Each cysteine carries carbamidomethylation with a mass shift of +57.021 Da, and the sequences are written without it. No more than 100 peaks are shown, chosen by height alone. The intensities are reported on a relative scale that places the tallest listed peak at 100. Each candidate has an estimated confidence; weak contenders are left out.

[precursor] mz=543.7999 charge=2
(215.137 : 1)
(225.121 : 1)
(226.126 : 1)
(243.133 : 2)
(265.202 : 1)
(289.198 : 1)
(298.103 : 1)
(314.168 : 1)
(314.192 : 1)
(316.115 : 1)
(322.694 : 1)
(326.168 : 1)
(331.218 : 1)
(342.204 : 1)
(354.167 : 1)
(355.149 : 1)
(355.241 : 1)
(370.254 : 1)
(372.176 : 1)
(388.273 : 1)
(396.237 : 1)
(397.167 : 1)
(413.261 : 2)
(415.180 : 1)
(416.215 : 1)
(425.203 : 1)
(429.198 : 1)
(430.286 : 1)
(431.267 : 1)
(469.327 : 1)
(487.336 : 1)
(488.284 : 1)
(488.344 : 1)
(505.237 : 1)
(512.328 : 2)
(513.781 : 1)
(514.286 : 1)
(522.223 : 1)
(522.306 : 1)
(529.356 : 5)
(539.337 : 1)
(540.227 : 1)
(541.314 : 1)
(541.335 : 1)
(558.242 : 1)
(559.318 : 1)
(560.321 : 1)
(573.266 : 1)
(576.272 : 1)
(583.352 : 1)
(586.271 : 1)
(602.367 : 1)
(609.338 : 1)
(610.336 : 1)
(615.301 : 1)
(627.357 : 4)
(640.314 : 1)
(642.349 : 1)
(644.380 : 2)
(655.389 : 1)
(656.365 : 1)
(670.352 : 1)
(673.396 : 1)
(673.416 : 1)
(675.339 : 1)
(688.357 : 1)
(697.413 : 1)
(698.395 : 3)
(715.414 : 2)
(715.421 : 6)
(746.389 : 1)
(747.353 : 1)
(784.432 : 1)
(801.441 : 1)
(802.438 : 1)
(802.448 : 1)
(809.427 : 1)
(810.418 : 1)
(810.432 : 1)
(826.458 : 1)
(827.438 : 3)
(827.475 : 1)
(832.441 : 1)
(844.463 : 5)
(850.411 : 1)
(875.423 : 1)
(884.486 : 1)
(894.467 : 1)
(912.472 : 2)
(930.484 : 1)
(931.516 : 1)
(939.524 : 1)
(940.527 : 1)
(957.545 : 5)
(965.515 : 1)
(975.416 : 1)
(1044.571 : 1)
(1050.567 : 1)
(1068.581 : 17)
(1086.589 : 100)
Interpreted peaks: 215.137 a2; 225.121 b2-H2O; 243.133 b2; 298.103 internal EAD-H2O; 314.168 internal LEA; 314.192 y2-NH3; 316.115 internal EAD; 322.694 y5++; 331.218 y2; 354.167 b3-H2O; 355.241 internal VVR; 372.176 b3; 413.261 y3-NH3; 415.180 internal EADV; 425.203 b4-H2O; 429.198 internal LEAD; 430.286 y3; 512.328 y4-NH3; 529.356 y4; 540.227 b5-H2O; 558.242 b5; 627.357 y5-NH3; 644.380 y5; 697.413 y6-H2O; 698.395 y6-NH3; 715.421 y6; 826.458 y7-H2O; 827.438 y7-NH3; 844.463 y7; 884.486 a8; 894.467 b8-H2O; 912.472 b8; 939.524 y8-H2O; 940.527 y8-H2O iso1; 957.545 y8; 1086.589 p
Call: ELEADVVRR
Probability correct: 99%
Modifications: none
Calculated mass: 1085.5829 Da
Error: +2.1 ppm
Explained intensity: 79%
Bond coverage: 8 of 8
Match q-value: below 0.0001
From protein: Polyribonucleotide nucleotidyltransferase (pnp, B8GWZ0)
Taxon: Caulobacter vibrioides

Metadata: Biological source: Caulobacter vibrioides NA1000. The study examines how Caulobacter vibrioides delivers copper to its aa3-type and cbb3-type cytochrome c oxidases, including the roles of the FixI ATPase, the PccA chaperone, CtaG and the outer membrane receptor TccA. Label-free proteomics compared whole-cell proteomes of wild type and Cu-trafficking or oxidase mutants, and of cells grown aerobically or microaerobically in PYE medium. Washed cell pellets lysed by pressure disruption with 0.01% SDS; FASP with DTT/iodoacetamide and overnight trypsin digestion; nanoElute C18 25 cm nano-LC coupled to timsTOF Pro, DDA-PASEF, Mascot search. Sample conditions: strain: NA1000; material: whole cells. Peptides were produced with trypsin as the protease. MS/MS acquired on timsTOF Pro.